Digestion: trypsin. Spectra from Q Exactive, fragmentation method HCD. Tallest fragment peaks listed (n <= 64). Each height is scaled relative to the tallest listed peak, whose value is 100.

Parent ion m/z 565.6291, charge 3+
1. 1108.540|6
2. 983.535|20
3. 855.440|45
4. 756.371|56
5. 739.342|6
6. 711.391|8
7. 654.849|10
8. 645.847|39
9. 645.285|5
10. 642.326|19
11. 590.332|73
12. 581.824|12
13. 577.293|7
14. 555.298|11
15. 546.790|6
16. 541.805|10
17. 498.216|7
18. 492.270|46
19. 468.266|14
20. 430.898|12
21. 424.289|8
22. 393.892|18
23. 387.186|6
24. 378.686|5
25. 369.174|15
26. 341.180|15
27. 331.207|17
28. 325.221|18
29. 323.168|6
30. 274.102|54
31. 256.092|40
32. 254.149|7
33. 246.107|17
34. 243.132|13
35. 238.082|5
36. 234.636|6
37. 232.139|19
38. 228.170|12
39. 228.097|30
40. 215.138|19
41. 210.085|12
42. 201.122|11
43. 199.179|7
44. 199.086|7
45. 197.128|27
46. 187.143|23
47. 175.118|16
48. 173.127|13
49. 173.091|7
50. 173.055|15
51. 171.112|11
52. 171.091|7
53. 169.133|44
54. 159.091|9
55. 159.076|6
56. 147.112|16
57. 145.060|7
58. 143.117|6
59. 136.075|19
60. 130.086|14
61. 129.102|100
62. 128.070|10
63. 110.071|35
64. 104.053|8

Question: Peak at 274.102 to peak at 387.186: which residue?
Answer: Delta = 113.084; match: leucine or isoleucine (L/I) (residue mass 113.084).

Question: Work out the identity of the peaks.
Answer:
  175.118 y1
  232.139 y2
  331.207 y3
  468.266 y4
  234.636 y4++
  555.298 y5
  642.326 y6
  756.371 y7
  378.686 y7++
  855.440 y8
  983.535 y9
  492.270 y9++
  541.805 y10++
  590.332 y11++
  654.849 y12++
  711.391 y13++
  173.055 b2
  274.102 b3
  387.186 b4
  739.342 y7-NH3
  581.824 y11-NH3++
  645.847 y12-H2O++
  256.092 b3-H2O
  369.174 b4-H2O
  498.216 b5-H2O
  145.060 a2
  246.107 a3
  159.076 internal-GT
  169.133 internal-PV-CO
  187.143 internal-TL-CO
  197.128 internal-PV
  215.138 internal-TL
  228.170 internal-VK
  243.132 internal-LE
  325.221 internal-PVK
  424.289 internal-PVKV
  110.071 H immonium

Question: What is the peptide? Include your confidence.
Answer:
  DGTLEPVKVNSSHVGR (99%)

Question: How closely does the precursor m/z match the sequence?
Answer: From the calculated m/z, 565.6322, an error of -5.5 ppm follows.

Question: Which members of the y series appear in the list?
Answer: y1, y2, y3, y4, y5, y6, y7, y8, y9, y10, y11, y12 and y13.

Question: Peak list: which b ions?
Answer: b2, b3 and b4.

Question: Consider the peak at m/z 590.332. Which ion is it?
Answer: The ion at m/z 590.332 is y11++, corresponding to the last 11 residues (PVKVNSSHVGR), charge 2+.